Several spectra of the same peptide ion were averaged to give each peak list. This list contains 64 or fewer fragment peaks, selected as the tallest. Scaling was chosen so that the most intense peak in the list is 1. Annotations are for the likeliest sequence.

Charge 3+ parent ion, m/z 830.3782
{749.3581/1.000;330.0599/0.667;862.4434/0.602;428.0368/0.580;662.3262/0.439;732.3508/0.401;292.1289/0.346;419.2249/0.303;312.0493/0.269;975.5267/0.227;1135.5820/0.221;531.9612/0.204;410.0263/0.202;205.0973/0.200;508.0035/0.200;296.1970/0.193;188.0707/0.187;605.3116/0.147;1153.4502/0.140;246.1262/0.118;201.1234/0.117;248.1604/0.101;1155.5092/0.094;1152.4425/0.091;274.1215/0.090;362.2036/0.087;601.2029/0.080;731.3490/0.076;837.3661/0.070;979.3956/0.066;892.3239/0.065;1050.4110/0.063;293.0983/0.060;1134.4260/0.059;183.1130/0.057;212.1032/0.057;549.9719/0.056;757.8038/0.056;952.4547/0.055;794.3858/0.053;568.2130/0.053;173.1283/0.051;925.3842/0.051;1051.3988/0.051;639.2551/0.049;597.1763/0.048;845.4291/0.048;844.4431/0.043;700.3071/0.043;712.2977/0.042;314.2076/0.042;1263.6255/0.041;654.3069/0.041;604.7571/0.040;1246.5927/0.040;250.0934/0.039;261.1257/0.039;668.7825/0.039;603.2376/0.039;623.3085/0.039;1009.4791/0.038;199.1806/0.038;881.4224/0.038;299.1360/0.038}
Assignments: 248.1604 -> y2+ | 362.2036 -> y3+ | 419.2249 -> y4+ | 662.3262 -> y6+ | 749.3581 -> y7+ | 862.4434 -> y8+ | 975.5267 -> y9+ | 1263.6255 -> y11+ | 201.1234 -> b2+ | 314.2076 -> b3+ | 731.3490 -> y7-H2O+ | 1246.5927 -> y11-NH3+ | 623.3085 -> y11-H2O++ | 183.1130 -> b2-H2O+ | 296.1970 -> b3-H2O+ | 979.3956 -> b9-H2O+ | 173.1283 -> a2+ | 246.1262 -> int. C[Carbamidomethyl]L-CO | 274.1215 -> int. C[Carbamidomethyl]L | 597.1763 -> int. PTS[Phospho]C[Carbamidomethyl]A
Match: ISLPTS[Phospho]C[Carbamidomethyl]ASAGTQC[Carbamidomethyl]LISGWGNTK
Estimated probability: 45%
Close rivals: ISLPT[Phospho]SC[Carbamidomethyl]ASAGTQC[Carbamidomethyl]LISGWGNTK (prob. 25%); ISLPTSC[Carbamidomethyl]AS[Phospho]AGTQC[Carbamidomethyl]LISGWGNTK (prob. 20%)
These differ only in where the modification sits.

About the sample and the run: The biological material was derived from Escherichia coli. The method of fragmentation was HCD.